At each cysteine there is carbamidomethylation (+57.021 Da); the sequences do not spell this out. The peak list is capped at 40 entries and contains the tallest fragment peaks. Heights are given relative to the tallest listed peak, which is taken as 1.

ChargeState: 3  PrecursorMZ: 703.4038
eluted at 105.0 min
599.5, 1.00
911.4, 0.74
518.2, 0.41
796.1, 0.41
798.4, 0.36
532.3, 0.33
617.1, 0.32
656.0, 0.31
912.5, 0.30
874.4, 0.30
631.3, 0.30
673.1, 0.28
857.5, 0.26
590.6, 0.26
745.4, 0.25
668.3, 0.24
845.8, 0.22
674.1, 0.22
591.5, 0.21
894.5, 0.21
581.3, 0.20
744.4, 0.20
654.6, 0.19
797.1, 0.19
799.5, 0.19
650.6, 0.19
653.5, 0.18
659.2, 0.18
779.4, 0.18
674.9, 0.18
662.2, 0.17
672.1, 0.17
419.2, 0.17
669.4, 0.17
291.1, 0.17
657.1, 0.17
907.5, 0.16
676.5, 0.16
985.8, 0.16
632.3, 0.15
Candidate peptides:
  ISNIQELLPILEQVVQSGK	0.90
Modifications: none
Molecular formula: C94H162N24O30
Matched intensity: 50%
Bond coverage: 7 of 18
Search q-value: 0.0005
Neutral mass: 2107.190 Da
Order not shown by the fragments: I1-L7, P9-L11, Q13-V14, S17-K19
Matched peaks:
291.1: y3
419.2: y4
518.2: y5
599.5: y11^2
656.0: y12^2
668.3: b6-17
745.4: y7
796.1: b14^2
798.4: b7
799.5: b7+i
845.8: b15^2
874.4: y8
894.5: b8-17
911.4: b8
912.5: b8+i

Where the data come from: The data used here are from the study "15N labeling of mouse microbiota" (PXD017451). The peptides come from proteins digested with trypsin. The peptide ions were fragmented by CID; the mass spectrometer was LTQ Orbitrap Elite. Fragment m/z values are accurate only to about 0.5.